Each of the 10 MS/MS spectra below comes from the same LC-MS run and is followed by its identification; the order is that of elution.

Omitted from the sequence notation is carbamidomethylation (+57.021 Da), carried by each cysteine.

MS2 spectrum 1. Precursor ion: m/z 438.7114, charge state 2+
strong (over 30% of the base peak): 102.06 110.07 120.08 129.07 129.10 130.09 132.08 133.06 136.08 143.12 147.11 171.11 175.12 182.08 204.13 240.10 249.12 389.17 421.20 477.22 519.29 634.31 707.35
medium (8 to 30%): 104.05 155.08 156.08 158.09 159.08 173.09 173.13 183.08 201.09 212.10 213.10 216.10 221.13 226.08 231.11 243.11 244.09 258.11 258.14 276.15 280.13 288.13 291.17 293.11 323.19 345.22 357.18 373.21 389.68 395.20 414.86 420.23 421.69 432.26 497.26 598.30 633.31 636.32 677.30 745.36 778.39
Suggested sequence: NQDSSGIR - secure
Formula: C33H57N13O15 | Monoisotopic mass: 875.4097 Da | Error: -1.7 ppm | Bond coverage: 5 of 7 | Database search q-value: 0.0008 | Source protein: Ubiquitin-conjugating enzyme E2 27 (UBC27, Q9FI61) | Location: 17-24 | Order not fixed by the main ion series: N1-Q2, G6-I7
Fragment matches:
y1 +R 175.12
y3 +GI 345.22
y4 +S 432.26
y5 +S 519.29
y6 +D 634.31
b2 +NQ 243.11
y1-NH3 158.09
b2-NH3 226.08

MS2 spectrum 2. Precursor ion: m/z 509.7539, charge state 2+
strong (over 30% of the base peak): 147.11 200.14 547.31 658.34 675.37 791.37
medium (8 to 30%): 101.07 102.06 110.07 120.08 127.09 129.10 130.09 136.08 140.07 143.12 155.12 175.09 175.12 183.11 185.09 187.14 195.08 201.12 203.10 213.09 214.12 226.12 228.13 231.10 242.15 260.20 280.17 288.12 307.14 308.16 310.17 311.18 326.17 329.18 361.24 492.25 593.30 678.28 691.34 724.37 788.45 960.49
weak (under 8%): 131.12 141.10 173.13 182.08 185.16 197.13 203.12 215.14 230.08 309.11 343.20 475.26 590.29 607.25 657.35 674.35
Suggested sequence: NILANADCK - secure
Formula: C41H71N13O15S | Monoisotopic mass: 1017.4913 Da | Error: +1.9 ppm | Bond coverage: 5 of 8 | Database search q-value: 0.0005 | Order not fixed by the main ion series: N1-I2, N5-D7
Fragment matches:
y1 +K 147.11
y2 +C 307.14
y5 +NAD 607.25
y6 +A 678.28
y7 +L 791.37
b2 +NI 228.13
y1-H2O 129.10
y1-NH3 130.09
a2 200.14

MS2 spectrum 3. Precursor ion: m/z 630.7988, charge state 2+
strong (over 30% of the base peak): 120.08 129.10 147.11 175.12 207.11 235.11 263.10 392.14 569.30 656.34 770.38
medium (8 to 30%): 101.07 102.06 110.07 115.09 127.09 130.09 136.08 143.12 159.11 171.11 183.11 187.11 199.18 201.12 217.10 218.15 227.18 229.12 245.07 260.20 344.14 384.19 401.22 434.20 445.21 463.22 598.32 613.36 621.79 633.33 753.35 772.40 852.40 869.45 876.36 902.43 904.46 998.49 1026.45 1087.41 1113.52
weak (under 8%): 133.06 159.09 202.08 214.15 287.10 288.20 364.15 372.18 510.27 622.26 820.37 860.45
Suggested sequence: FDEVNSPAPER - secure
Formula: C54H81N15O20 | Monoisotopic mass: 1259.5782 Da | Error: +3.8 ppm | Bond coverage: 8 of 10 | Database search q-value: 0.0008 | Order not fixed by the main ion series: P7-A8, P9-E10
Fragment matches:
y1 +R 175.12
y3 +PE 401.22
y5 +PA 569.30
y6 +S 656.34
y7 +N 770.38
y8 +V 869.45
y9 +E 998.49
y10 +D 1113.52
b2 +FD 263.10
b3 +E 392.14
y3-NH3 384.19
y7-NH3 753.35
a2 235.11
a3 364.15
prec-H2O²⁺ 621.79
internal EV-CO 201.12
internal NS 202.08
internal EV 229.12
internal DEV 344.14
immonium E 102.06
immonium F 120.08

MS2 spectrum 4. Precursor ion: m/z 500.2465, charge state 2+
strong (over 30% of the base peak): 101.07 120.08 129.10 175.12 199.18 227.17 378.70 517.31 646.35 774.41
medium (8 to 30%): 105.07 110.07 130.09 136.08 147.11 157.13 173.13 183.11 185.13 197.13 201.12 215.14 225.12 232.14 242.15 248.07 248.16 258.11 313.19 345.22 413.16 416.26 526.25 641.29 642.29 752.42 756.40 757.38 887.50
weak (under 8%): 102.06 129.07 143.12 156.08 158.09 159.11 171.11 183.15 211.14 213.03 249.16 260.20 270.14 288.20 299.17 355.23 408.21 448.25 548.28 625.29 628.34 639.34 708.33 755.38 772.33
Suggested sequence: SCLIYDTK - probable
Formula: C43H70N10O15S | Monoisotopic mass: 998.4743 Da | Error: +4.2 ppm | Bond coverage: 5 of 7 | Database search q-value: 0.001 | Order not fixed by the main ion series: S1-C2, Y5-D6
Fragment matches:
y1 +K 147.11
y2 +T 248.16
y4 +YD 526.25
y5 +I 639.34
y6 +L 752.42
b2 +SC 248.07
y1-H2O 129.10
y1-NH3 130.09
immonium Y 136.08

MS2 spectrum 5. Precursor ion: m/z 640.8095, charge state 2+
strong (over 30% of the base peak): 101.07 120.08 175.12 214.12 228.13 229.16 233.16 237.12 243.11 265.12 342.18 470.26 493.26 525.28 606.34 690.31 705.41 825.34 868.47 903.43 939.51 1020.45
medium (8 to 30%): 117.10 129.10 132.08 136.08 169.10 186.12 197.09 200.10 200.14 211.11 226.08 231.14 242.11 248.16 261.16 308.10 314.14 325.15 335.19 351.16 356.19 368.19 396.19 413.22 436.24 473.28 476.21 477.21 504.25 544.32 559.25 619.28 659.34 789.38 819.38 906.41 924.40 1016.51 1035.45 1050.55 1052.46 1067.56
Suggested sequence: FINSCDAGQIR - secure
Formula: C53H85N17O18S | Monoisotopic mass: 1279.5979 Da | Error: +5.1 ppm | Bond coverage: 7 of 10 | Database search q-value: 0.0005 | Order not fixed by the main ion series: F1-I2, G8-I10
Fragment matches:
y1 +R 175.12
y4 +GQI 473.28
y5 +A 544.32
y6 +D 659.34
y7 +C 819.38
y8 +S 906.41
y9 +N 1020.45
b2 +FI 261.16
a2 233.16
immonium Q 101.07
immonium F 120.08

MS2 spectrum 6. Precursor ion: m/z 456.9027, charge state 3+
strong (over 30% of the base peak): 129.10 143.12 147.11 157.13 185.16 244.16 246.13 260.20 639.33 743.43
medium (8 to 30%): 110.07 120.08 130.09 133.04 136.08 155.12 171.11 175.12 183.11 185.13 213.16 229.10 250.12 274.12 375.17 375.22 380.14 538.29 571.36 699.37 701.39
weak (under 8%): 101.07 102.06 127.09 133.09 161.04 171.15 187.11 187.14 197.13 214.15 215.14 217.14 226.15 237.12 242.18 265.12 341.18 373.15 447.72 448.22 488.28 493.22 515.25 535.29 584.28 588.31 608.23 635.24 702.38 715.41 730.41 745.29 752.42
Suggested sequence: AIQLVVHDDACK - probable
Formula: C58H97N17O19S | Monoisotopic mass: 1367.6867 Da | Error: -0.3 ppm | Bond coverage: 4 of 11 | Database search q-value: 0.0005 | Order not fixed by the main ion series: A1-I2, Q3-V6, D8-C11
Fragment matches:
y1 +K 147.11
y5 608.23
y6 +H 745.29
y6²⁺ 373.15
b2 +AI 185.13
y1-H2O 129.10
y1-NH3 130.09
y10-NH3²⁺ 584.28
a2 157.13
immonium Q 101.07
immonium H 110.07
immonium C(cam) 133.04

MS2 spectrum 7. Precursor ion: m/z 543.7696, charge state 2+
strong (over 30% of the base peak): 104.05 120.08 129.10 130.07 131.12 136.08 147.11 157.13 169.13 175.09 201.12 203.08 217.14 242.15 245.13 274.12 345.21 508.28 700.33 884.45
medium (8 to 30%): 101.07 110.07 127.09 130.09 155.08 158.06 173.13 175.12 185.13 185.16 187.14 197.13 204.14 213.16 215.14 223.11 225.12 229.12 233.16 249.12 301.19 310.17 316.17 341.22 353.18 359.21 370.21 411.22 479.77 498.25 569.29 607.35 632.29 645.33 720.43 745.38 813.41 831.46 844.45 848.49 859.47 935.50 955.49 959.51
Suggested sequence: MAAIMASTYK - secure
Formula: C47H79N11O14S2 | Monoisotopic mass: 1085.5249 Da | Error: -0.3 ppm | Bond coverage: 9 of 9 | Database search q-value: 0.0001 | Order not fixed by the main ion series: none
Fragment matches:
y1 +K 147.11
y2 +Y 310.17
y3 +T 411.22
y4 +S 498.25
y5 +A 569.29
y6 +M 700.33
y7 +I 813.41
y8 +A 884.45
y9 +A 955.49
b2 +MA 203.08
b3 +A 274.12
y1-H2O 129.10
y1-NH3 130.09
a2 175.09
internal AI-CO 157.13
internal AI 185.13
internal IM-CO 217.14
internal IM 245.13
internal AIM 316.17
immonium M 104.05
immonium Y 136.08

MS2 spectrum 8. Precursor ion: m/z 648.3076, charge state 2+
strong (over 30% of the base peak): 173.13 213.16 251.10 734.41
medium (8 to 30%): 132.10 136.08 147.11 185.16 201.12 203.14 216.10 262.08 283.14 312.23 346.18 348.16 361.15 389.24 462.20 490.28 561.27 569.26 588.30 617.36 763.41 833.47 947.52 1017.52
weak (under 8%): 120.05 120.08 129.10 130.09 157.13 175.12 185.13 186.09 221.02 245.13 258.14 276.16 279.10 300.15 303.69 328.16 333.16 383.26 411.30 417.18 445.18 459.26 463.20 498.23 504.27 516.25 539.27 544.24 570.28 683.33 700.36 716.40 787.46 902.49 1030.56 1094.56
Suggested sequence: DYDDGLIDITR - probable
Formula: C55H86N14O22 | Monoisotopic mass: 1294.6041 Da | Error: -2.7 ppm | Bond coverage: 7 of 10 | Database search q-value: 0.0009 | Order not fixed by the main ion series: D1-Y2, G5-L6, I9-T10
Fragment matches:
y1 +R 175.12
y3 +IT 389.24
y4 +D 504.27
y5 +I 617.36
y7 +GL 787.46
y8 +D 902.49
y9 +D 1017.52
b2 +DY 279.10
a2 251.10
immonium Y 136.08
Probable second peptide in the scan: SLM(ox)NVPFTLEK, charge 2, m/z 647.84; its peaks: y1 147.11, b2 201.12, y2 276.16, b3 348.16, b4 462.20, y4 490.28, b5 561.27, y6 734.41, y7 833.47, y8 947.52

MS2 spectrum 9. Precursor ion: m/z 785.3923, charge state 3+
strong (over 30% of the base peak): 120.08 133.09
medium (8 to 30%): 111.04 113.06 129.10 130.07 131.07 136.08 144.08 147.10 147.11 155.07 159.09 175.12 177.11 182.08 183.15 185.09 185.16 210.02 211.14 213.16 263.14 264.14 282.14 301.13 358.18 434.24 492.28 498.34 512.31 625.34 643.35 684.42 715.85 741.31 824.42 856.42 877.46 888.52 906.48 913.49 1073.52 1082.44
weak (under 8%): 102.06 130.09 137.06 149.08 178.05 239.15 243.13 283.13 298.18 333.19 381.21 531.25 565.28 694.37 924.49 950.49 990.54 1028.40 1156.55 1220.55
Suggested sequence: TPSLLMPPSPIM(ox)CGGDWPLLR - probable
Formula: C105H168N26O29S3 | Monoisotopic mass: 2353.1633 Da | Error: -3.5 ppm | Bond coverage: 9 of 20 | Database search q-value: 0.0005 | Order not fixed by the main ion series: T1-L5, P7-S9, P10-I11, G14-D16, P18-L20
Fragment matches:
y1 +R 175.12
y4 +PLL 498.34
y5 +W 684.42
y8 +GGD 913.49
y9 +C 1073.52
y10 +M(ox) 1220.55
y12²⁺ +PI 715.85
y15²⁺ +PPS 856.42
b5 512.31
b6 +M 643.35
b9 +PPS 924.49
y15-CH4SO²⁺ 824.42
b4-H2O 381.21
b6-H2O 625.34
b9-H2O 906.48
internal PPS-H2O 264.14
internal PPS 282.14
internal PSL 298.18
internal PPSPI 492.28
immonium W 159.09
Probable second peptide in the scan: YHPEVDPDEVNALAQLMTWK, charge 3, m/z 786.05; its peaks: y1 147.11, b2 301.13, y2 333.19, y3 434.24, y7 877.46, y8 990.54, b9 1082.44

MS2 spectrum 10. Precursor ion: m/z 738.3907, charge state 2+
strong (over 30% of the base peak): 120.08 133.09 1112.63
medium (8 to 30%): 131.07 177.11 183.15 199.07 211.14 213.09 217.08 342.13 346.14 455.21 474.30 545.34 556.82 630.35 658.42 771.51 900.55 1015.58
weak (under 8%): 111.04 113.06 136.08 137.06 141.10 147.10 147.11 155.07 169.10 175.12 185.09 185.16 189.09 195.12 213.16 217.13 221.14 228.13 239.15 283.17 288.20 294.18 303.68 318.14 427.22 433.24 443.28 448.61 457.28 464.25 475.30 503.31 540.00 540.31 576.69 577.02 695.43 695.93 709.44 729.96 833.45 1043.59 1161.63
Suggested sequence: DTFPDELLASVLR - secure
Formula: C66H106N16O22 | Monoisotopic mass: 1474.7668 Da | Error: +0.1 ppm | Bond coverage: 10 of 12 | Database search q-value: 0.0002 | Source protein: 3-ketoacyl-CoA thiolase 1, peroxisomal (KAT1, Q8LF48) | Location: 64-76 | Order not fixed by the main ion series: D1-T2, S10-V11
Fragment matches:
y1 +R 175.12
y2 +L 288.20
y4 +SV 474.30
y5 +A 545.34
y6 +L 658.42
y7 +L 771.51
y8 +E 900.55
y9 +D 1015.58
y10 +P 1112.63
y10²⁺ 556.82
y11²⁺ +F 630.35
b2 +DT 217.08
b2-H2O 199.07
b3-H2O 346.14
a2 189.09
internal PD-CO 185.09
internal VL-CO 185.16
internal PD 213.09
internal VL 213.16
internal PDE 342.13
internal PDEL 455.21
immonium F 120.08

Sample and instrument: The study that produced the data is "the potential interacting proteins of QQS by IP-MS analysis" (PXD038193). Sample origin: Arabidopsis thaliana. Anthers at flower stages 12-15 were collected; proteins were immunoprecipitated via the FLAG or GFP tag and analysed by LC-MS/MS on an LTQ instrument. Recorded for this sample: material: anthers; time: flower stage 12-15; genotype: QQS overexpression (35S:QQS-Flag); extract: anti-FLAG immunoprecipitation. Peptides were produced with trypsin as the protease. The fragmentation method was HCD, and the measurements were made on LTQ.